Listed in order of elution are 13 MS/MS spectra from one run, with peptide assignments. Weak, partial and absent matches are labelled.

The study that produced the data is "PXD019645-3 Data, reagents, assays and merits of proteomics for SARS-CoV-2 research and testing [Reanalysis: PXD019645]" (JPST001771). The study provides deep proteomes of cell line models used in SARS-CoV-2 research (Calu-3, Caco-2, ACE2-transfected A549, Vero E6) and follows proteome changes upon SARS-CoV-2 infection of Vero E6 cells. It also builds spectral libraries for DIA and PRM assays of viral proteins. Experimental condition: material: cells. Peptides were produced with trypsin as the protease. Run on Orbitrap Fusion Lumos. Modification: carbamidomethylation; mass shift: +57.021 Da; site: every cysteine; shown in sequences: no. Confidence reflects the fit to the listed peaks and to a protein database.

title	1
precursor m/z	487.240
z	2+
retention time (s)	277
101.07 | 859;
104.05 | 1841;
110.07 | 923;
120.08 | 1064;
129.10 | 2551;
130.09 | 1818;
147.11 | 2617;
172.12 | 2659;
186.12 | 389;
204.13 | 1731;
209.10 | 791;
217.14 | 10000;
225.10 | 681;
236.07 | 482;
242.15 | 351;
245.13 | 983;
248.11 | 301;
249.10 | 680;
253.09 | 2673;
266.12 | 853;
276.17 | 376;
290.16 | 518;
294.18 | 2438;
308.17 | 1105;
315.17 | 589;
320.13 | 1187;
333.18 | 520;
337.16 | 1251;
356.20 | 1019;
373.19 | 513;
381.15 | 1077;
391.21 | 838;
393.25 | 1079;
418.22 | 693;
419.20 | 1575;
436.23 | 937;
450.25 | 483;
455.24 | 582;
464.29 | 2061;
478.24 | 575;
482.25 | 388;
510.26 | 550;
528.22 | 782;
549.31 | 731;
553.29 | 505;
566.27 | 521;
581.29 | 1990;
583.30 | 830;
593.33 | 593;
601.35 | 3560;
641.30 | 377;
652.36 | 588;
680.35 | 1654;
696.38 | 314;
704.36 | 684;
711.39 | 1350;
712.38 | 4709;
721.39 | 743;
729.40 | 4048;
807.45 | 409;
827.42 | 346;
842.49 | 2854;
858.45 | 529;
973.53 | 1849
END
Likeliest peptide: DHQFLEGK
Est. probability: 99%
Modifications: none
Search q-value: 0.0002
Annotation: immonium Q at 101.07, immonium H at 110.07, immonium F at 120.08, y1-H2O at 129.10, y1-NH3 at 130.09, y1 at 147.11, y2-H2O at 186.12, y2 at 204.13, a2 at 225.10, b2 at 253.09, y3-H2O at 315.17, y3 at 333.18, b3 at 381.15, parent-H2O^2 at 478.24, b4 at 528.22, y5 at 593.33, b5 at 641.30, y6-NH3 at 704.36, y6 at 721.39, y7 at 858.45

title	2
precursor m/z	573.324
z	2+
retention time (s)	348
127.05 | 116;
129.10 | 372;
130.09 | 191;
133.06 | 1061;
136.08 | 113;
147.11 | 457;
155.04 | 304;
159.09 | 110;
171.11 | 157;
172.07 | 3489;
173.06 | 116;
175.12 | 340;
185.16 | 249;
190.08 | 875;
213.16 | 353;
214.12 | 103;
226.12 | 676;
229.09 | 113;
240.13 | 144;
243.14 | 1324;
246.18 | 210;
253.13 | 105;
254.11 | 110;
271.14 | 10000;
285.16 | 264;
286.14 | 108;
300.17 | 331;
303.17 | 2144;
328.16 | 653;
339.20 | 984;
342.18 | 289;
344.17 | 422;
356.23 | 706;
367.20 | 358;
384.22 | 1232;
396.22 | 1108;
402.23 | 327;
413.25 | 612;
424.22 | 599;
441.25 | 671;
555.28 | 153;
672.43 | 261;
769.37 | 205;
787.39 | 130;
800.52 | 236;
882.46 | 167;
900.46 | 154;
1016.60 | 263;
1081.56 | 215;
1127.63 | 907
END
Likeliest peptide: ESEKELALVK
Est. probability: 90%
Modifications: none
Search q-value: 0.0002
Annotation: y1-H2O at 129.10, y1-NH3 at 130.09, y1 at 147.11, y2 at 246.18, y6 at 672.43, b7-H2O at 769.37, b7 at 787.39, y7 at 800.52, b8-H2O at 882.46, b8 at 900.46, y9 at 1016.60

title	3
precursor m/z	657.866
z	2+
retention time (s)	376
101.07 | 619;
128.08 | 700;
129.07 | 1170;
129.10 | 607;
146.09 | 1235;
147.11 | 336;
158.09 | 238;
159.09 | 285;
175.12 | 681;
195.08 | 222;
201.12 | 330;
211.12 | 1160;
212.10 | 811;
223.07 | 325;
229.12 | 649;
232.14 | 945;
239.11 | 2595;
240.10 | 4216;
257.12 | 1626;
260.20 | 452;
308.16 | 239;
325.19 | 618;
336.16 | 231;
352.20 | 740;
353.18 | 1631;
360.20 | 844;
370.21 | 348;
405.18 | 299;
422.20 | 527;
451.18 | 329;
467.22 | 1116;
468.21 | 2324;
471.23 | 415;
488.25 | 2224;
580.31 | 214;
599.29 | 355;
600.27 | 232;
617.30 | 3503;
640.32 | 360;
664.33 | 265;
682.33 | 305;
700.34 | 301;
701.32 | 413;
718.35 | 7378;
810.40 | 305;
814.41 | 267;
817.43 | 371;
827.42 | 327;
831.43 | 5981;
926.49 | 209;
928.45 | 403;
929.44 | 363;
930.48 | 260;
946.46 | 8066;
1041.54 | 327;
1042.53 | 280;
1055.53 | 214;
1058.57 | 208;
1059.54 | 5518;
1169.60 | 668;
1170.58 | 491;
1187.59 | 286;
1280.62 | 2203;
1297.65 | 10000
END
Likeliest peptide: KQQLEAEVELK
Est. probability: 85%
Modifications: none
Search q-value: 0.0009
Annotation: immonium Q at 101.07, y1-H2O at 129.10, y1 at 147.11, y2 at 260.20, b7-NH3 at 810.40, y7 at 817.43, b7 at 827.42, b8 at 926.49, y9-NH3 at 1041.54, b9 at 1055.53, y9 at 1058.57, y10-NH3 at 1169.60

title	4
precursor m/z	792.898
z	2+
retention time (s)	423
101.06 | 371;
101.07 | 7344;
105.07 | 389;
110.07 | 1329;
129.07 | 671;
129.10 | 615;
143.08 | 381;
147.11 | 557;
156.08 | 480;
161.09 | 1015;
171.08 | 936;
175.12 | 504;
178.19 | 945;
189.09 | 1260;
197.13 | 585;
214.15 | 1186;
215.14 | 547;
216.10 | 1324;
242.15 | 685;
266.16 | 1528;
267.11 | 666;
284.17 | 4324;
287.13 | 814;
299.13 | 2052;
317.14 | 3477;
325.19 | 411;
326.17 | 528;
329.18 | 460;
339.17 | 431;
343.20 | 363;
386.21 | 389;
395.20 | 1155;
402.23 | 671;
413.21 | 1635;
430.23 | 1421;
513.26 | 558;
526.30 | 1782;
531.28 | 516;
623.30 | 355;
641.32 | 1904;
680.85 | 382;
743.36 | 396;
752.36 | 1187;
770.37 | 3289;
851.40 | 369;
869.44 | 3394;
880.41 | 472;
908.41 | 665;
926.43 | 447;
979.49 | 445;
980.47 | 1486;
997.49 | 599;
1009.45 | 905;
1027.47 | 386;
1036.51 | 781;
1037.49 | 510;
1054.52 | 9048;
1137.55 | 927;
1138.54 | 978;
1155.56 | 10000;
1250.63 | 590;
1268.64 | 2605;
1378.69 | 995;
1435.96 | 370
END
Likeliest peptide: TSQLTGQVEDLEHK
Est. probability: 99%
Modifications: none
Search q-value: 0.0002
Annotation: immonium Q at 101.07, immonium H at 110.07, y1-H2O at 129.10, y1 at 147.11, a2 at 161.09, b2-H2O at 171.08, b2 at 189.09, int. LT-H2O at 197.13, int. QL-CO at 214.15, int. LT at 215.14, int. SQ at 216.10, int. QL at 242.15, y2-H2O at 266.16, int. EH at 267.11, y2 at 284.17, int. TGQ at 287.13, b3-H2O at 299.13, b3 at 317.14, int. QLT-H2O at 325.19, int. SQL at 329.18, int. QLT at 343.20, y3-H2O at 395.20, a4 at 402.23, y3 at 413.21, b4 at 430.23, b5-H2O at 513.26, y4 at 526.30, b5 at 531.28, y5 at 641.32, y6-H2O at 752.36, y6 at 770.37, y7 at 869.44, y8-H2O at 979.49, y8-NH3 at 980.47, y8 at 997.49, y9-H2O at 1036.51, y9-NH3 at 1037.49, y9 at 1054.52, y10-H2O at 1137.55, y10-NH3 at 1138.54, y10 at 1155.56, y11-H2O at 1250.63, y11 at 1268.64, y12-H2O at 1378.69

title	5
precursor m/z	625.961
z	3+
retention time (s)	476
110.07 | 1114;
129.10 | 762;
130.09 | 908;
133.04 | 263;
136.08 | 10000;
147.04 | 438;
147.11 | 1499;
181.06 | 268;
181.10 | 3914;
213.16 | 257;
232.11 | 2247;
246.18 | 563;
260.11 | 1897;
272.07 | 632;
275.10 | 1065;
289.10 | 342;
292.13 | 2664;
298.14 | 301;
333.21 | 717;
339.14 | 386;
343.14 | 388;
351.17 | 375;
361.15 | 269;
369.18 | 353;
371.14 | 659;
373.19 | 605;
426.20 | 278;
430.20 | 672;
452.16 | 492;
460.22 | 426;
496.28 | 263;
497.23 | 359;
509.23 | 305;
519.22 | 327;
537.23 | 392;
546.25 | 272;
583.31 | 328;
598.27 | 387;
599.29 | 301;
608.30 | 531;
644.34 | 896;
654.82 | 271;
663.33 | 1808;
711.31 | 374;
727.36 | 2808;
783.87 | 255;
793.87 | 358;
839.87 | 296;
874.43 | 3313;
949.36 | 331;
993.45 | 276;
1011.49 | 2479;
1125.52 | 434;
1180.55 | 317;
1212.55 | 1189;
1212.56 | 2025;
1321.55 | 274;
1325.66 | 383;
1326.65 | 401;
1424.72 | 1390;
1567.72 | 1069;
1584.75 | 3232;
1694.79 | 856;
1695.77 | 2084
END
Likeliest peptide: YQCVISNHFGSSYSVK
Est. probability: 99%
Modifications: only the fixed ones
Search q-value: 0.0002
Annotation: immonium H at 110.07, y1-H2O at 129.10, y1-NH3 at 130.09, immonium C(cam) at 133.04, immonium Y at 136.08, y1 at 147.11, int. VI at 213.16, int. CV-CO at 232.11, y2 at 246.18, int. CV at 260.11, b2-NH3 at 275.10, int. QC at 289.10, b2 at 292.13, y3 at 333.21, int. SNH at 339.14, int. CVI at 373.19, b3 at 452.16, int. CVIS at 460.22, y4 at 496.28, y5 at 583.31, y11-NH3^2 at 598.27, y12-NH3^2 at 654.82, y12^2 at 663.33, y7 at 727.36, y14-H2O^2 at 783.87, y8 at 874.43, y9 at 1011.49, y10 at 1125.52, y11 at 1212.56, y12 at 1325.66, y13 at 1424.72, y14-NH3 at 1567.72, y14 at 1584.75, y15-H2O at 1694.79, y15-NH3 at 1695.77

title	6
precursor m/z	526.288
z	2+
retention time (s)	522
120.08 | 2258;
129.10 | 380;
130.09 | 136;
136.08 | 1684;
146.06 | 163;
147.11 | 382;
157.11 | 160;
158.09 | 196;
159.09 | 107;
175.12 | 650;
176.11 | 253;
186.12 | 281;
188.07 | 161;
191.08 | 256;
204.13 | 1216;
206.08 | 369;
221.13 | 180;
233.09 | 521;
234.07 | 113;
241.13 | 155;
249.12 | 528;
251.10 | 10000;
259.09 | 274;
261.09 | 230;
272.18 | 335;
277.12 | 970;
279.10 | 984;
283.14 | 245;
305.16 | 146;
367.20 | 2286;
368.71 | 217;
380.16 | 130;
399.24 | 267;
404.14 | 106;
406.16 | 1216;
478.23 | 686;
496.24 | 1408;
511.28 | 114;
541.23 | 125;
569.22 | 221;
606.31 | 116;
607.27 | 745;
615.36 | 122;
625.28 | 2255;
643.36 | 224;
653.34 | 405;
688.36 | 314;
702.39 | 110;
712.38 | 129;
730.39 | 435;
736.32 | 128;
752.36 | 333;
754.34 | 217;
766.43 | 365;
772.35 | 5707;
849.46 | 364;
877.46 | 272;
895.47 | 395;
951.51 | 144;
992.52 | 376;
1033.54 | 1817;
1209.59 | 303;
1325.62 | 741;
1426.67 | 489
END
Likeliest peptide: RELPFSFR
Est. probability: 90%
Modifications: none
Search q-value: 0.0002
Annotation: immonium F at 120.08, y1-H2O at 157.11, y1-NH3 at 158.09, y1 at 175.12, y2-NH3 at 305.16, b3 at 399.24, a5 at 615.36, b5 at 643.36, y5 at 653.34, a6 at 702.39, b6-H2O at 712.38, b6 at 730.39, y6 at 766.43, a7 at 849.46, b7 at 877.46, y7 at 895.47

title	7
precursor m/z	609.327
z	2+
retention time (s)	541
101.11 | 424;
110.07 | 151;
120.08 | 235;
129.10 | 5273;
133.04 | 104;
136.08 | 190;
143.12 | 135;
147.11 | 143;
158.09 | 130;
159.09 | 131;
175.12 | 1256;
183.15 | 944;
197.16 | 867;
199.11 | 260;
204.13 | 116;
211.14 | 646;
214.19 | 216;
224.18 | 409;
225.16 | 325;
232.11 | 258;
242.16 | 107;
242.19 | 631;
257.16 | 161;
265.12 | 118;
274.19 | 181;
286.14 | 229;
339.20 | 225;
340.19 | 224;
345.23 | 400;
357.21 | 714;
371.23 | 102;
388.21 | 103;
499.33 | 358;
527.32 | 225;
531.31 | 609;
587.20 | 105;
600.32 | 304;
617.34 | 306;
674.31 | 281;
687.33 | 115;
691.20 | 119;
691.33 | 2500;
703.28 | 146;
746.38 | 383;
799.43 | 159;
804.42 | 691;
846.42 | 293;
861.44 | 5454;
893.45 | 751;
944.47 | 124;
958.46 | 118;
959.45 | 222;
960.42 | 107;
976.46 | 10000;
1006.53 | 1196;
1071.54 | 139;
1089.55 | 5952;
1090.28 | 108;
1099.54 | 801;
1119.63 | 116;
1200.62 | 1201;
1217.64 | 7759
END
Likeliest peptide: KLDGICWAVR
Est. probability: 99%
Modifications: only the fixed ones
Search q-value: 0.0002
Annotation: a1 at 101.11, immonium C(cam) at 133.04, y1-NH3 at 158.09, immonium W at 159.09, y1 at 175.12, a2 at 214.19, b2-H2O at 224.18, b2-NH3 at 225.16, b2 at 242.19, y2-NH3 at 257.16, y2 at 274.19, int. LDG at 286.14, b3-H2O at 339.20, b3-NH3 at 340.19, y3 at 345.23, b3 at 357.21, b5 at 527.32, y4 at 531.31, parent-H2O^2 at 600.32, y5-NH3 at 674.31, y5 at 691.33, y6 at 804.42, y7 at 861.44, b8 at 944.47, y8-H2O at 958.46, y8-NH3 at 959.45, y8 at 976.46, y9-H2O at 1071.54, y9 at 1089.55, parent at 1217.64

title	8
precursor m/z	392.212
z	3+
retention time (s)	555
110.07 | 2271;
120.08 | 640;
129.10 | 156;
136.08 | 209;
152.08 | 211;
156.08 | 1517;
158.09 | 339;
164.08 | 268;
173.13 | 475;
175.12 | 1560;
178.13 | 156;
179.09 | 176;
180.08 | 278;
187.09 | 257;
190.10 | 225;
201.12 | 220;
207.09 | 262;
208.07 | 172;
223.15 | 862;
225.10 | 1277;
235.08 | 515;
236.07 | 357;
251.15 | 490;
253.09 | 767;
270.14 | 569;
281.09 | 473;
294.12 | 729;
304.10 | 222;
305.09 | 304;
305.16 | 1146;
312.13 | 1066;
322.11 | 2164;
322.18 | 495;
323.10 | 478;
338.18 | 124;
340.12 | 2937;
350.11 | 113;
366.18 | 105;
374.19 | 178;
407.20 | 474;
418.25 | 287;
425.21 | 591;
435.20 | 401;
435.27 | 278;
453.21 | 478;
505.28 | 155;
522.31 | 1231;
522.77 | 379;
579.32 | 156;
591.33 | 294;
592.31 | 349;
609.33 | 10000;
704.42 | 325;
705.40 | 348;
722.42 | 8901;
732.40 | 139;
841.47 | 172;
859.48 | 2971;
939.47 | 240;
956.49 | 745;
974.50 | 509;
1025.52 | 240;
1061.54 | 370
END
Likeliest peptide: THVDTVLAYR
Est. probability: 75%
Close rivals: TVHDTVLAYR (5%)
Annotation for the first candidate: immonium H at 110.07, immonium Y at 136.08, y1-NH3 at 158.09, y1 at 175.12, b3 at 338.18, a4 at 425.21, b4-H2O at 435.20, b4 at 453.21, y4-NH3 at 505.28, y4 at 522.31, y6-H2O at 704.42, y6-NH3 at 705.40, y6 at 722.42

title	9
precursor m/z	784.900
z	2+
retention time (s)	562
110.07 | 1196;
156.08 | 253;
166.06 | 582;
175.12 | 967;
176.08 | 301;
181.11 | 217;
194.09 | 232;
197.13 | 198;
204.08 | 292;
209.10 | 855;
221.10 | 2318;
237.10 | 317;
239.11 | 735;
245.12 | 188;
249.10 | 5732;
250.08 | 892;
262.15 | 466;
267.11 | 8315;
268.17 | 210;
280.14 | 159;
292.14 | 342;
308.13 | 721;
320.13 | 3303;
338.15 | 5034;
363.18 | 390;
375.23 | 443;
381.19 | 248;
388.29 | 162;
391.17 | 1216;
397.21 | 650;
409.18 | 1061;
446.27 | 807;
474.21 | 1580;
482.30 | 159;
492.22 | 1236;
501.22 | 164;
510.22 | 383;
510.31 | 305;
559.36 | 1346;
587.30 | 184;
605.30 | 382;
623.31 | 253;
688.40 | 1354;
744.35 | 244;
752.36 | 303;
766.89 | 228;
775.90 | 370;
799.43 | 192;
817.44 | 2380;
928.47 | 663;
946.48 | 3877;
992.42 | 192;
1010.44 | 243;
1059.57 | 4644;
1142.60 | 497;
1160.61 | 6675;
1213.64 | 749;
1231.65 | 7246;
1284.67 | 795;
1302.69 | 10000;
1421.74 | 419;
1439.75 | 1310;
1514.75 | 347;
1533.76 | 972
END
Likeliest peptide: EHAATLEEELALSR
Est. probability: 99%
Modifications: none
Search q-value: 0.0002
Annotation: immonium H at 110.07, y1 at 175.12, int. HA-CO at 181.11, int. HA at 209.10, a2 at 239.11, y2-NH3 at 245.12, b2-H2O at 249.10, y2 at 262.15, b2 at 267.11, int. HAA at 280.14, b3-H2O at 320.13, b3 at 338.15, y3 at 375.23, a4 at 381.19, b4-H2O at 391.17, b4 at 409.18, y4 at 446.27, b5-H2O at 492.22, int. LEEE at 501.22, y5 at 559.36, b6-H2O at 605.30, b6 at 623.31, y6 at 688.40, b7 at 752.36, parent-H2O^2 at 775.90, y7-H2O at 799.43, y7 at 817.44, y8-H2O at 928.47, y8 at 946.48, b9-H2O at 992.42, b9 at 1010.44, y9 at 1059.57, y10-H2O at 1142.60, y10 at 1160.61, y11-H2O at 1213.64, y11 at 1231.65, y12-H2O at 1284.67, y12 at 1302.69, y13-H2O at 1421.74, y13 at 1439.75

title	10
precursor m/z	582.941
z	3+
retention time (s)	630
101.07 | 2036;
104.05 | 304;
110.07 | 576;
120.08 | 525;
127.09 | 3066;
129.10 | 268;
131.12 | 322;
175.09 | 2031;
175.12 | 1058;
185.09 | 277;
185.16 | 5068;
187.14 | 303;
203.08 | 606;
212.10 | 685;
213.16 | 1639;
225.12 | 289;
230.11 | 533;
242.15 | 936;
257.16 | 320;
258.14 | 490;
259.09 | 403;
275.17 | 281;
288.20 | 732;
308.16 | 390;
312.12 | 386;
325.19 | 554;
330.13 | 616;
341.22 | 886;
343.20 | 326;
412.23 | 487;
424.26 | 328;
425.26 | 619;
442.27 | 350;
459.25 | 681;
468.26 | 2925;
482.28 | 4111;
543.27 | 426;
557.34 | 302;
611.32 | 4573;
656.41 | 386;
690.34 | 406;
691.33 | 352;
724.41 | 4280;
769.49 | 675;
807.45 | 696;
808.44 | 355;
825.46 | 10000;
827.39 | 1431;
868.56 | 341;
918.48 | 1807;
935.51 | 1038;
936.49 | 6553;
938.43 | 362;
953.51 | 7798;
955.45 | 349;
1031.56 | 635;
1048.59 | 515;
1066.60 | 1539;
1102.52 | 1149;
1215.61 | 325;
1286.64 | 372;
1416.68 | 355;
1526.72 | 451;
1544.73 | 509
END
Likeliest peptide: AMEEALFQHFMHQK
Est. probability: 90%
Modifications: none
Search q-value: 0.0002
Annotation: immonium Q at 101.07, immonium M at 104.05, immonium H at 110.07, immonium F at 120.08, y1-H2O at 129.10, a2 at 175.09, b2 at 203.08, y2-H2O at 257.16, y2-NH3 at 258.14, y2 at 275.17, y3 at 412.23, y4 at 543.27, y5 at 690.34, y6 at 827.39, y7-NH3 at 938.43, y7 at 955.45, y8 at 1102.52, y9 at 1215.61, y10 at 1286.64, y12-H2O at 1526.72, y12 at 1544.73

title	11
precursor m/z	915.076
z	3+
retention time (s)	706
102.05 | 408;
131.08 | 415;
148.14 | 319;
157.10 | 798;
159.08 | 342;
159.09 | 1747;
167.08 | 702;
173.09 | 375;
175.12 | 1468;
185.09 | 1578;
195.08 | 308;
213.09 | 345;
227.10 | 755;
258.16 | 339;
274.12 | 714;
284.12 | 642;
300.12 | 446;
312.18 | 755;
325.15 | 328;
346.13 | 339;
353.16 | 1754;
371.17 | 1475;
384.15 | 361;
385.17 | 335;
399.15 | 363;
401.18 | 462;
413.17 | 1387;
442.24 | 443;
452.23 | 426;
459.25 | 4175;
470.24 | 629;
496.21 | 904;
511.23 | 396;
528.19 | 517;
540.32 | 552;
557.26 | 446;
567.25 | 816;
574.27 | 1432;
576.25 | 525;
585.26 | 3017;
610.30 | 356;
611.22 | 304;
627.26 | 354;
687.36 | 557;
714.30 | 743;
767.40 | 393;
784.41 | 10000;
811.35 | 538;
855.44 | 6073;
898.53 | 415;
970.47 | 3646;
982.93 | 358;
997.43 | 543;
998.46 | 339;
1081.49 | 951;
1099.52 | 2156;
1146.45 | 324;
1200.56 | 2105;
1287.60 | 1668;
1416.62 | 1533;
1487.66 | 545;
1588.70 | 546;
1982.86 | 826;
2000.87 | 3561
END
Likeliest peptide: ASPSWVDPEGETAESTEDAPLDFHR
Est. probability: 99%
Modifications: none
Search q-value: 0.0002
Annotation: immonium E at 102.05, a2 at 131.08, int. SP-CO at 157.10, b2 at 159.08, immonium W at 159.09, int. SP-H2O at 167.08, int. TA at 173.09, y1 at 175.12, int. SP at 185.09, int. DP at 213.09, int. PE at 227.10, int. SW at 274.12, int. PEG at 284.12, y2 at 312.18, b4-H2O at 325.15, int. TED at 346.13, int. PSW-H2O at 353.16, int. PSW at 371.17, int. DPEG at 399.15, int. PEGE at 413.17, y3 at 459.25, int. PSWV at 470.24, b5-H2O at 511.23, y4 at 574.27, int. PSWVD at 585.26, b6-H2O at 610.30, y5 at 687.36, y6 at 784.41, y7 at 855.44, y8 at 970.47, y9-H2O at 1081.49, y9 at 1099.52, y10 at 1200.56, y11 at 1287.60, y12 at 1416.62, y13 at 1487.66, y14 at 1588.70, y18-H2O at 1982.86, y18 at 2000.87

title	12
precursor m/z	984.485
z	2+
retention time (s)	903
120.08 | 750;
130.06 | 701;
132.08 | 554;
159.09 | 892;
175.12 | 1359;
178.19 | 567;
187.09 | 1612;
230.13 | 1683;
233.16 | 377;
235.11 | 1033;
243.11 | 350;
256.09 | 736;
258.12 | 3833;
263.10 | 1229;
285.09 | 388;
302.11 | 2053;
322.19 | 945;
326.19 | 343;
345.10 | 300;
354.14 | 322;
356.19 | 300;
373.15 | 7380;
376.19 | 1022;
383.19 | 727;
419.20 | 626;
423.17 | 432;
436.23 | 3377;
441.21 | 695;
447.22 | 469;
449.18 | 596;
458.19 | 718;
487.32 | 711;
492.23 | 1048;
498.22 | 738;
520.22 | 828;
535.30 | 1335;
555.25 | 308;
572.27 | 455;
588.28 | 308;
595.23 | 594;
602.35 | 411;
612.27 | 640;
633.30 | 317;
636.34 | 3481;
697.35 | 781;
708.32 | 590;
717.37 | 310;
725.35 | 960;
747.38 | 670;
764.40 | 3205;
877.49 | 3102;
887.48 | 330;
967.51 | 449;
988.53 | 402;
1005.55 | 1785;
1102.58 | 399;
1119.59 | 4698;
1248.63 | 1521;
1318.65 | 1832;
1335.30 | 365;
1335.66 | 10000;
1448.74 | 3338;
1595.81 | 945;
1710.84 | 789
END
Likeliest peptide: AWDFLSENQLQTVNFR
Est. probability: 99%
Modifications: none
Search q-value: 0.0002
Annotation: immonium F at 120.08, immonium W at 159.09, y1 at 175.12, a2 at 230.13, int. DF-CO at 235.11, int. NQ at 243.11, b2 at 258.12, int. DF at 263.10, int. WD at 302.11, y2 at 322.19, int. NQL at 356.19, b3 at 373.15, int. DFL at 376.19, y3-NH3 at 419.20, y3 at 436.23, int. WDF at 449.18, a4 at 492.23, b4 at 520.22, y4 at 535.30, b5 at 633.30, y5 at 636.34, y6-NH3 at 747.38, y6 at 764.40, y7 at 877.49, y8-NH3 at 988.53, y8 at 1005.55, y9 at 1119.59, y10 at 1248.63, y11 at 1335.66, y12 at 1448.74, y13 at 1595.81, y14 at 1710.84

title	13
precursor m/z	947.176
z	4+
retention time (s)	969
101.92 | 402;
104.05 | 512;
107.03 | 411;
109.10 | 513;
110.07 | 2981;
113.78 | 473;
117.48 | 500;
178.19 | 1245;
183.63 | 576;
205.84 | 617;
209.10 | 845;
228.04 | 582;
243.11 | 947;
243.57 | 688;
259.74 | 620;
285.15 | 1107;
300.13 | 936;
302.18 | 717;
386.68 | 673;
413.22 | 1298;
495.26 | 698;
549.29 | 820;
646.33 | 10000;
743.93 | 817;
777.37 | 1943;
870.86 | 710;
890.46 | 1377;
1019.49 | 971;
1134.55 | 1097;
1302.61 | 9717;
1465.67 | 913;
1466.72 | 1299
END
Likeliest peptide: LGNQVLEMFDHAYGNYMEHAYPADELMPLTCR
Est. probability: 90%
Modifications: only the fixed ones
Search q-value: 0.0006
Annotation: immonium M at 104.05, immonium H at 110.07, int. HA at 209.10, int. NQ at 243.11, b3 at 285.15, int. GNQ at 300.13, b4 at 413.22, b5-NH3 at 495.26, y4 at 549.29, y5 at 646.33, y6 at 777.37, y7 at 890.46, y8 at 1019.49, y9 at 1134.55, y11 at 1302.61, y12 at 1465.67